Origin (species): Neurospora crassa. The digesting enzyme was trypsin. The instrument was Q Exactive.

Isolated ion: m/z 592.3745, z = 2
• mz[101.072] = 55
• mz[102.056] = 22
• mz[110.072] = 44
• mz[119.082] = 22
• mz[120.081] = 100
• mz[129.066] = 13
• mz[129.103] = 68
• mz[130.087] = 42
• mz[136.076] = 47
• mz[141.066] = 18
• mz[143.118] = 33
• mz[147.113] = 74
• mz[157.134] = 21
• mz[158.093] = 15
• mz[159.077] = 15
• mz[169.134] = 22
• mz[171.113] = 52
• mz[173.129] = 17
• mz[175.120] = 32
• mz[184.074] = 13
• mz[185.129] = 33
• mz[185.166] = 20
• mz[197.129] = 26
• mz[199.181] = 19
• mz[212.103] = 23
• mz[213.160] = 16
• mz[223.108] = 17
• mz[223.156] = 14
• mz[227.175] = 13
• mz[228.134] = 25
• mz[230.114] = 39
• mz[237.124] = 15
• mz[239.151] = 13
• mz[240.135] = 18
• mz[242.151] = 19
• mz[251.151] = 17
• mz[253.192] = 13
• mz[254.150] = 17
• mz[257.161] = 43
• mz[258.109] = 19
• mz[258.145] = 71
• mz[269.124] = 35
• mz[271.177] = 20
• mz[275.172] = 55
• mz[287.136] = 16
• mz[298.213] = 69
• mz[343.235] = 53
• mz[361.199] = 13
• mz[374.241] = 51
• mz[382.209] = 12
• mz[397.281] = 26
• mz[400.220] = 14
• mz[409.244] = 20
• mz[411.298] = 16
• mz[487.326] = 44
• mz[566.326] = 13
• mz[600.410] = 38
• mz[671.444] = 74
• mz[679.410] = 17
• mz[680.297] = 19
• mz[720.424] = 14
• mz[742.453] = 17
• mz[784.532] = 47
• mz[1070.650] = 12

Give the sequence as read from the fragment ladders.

A precursor at m/z 592.3745 with charge 2+ means a neutral mass of 1182.734 Da.

Beginning at water plus a proton (19.018), read the y ions from the C-terminus:
y1 147.113: +128.095 = K
y2 275.172: +128.059 = Q
y3 374.241: +99.069 = V
y4 487.326: +113.085 = L/I
y5 600.410: +113.084 = L/I
y6 671.444: +71.034 = A
y7 784.532: +113.088 = L/I
y ion 1070.650: +286.118 = an open gap
Whole peptide (MH+) minus the last y ion: 113.09 = L/I

b series, N-terminal end first, starting from the mass of a proton (1.007):
b2 171.113: +170.106 = tentatively A + V, or G + L/I, order unknown
b4 400.220: +229.107 = tentatively Q + T, order unknown

Between the cleavages of b 171.113 and y 1070.650, by the precursor mass: 57.01 = G

Reading, N- to C-terminus: LG[gap 229.107]LALLVQK (unresolved stretches are given as masses). Each L may be isoleucine.

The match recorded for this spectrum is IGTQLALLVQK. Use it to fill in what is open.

The gap of 229.107 is TQ, calculated 229.106.
Its calculated mass is 1182.734 Da, and the precursor gives 1182.734.

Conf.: confident
Marked peaks: 147.11 y1; 671.44 y6; 258.15 y2-NH3; 298.21 int. LAL; 129.10 y1-H2O; 101.07 immonium Q; 275.17 y2; 171.11 b2; 374.24 y3; 784.53 y7; 487.33 y4; 257.16 y2-H2O; 130.09 y1-NH3; 600.41 y5; 269.12 int. GTQ-H2O; 143.12 a2; 397.28 int. ALLV; 254.15 b3-H2O; 679.41 b7-H2O; 287.14 int. GTQ; 411.30 int. LALL; 400.22 b4; 566.33 b6-H2O; 382.21 b4-H2O; 1070.65 y10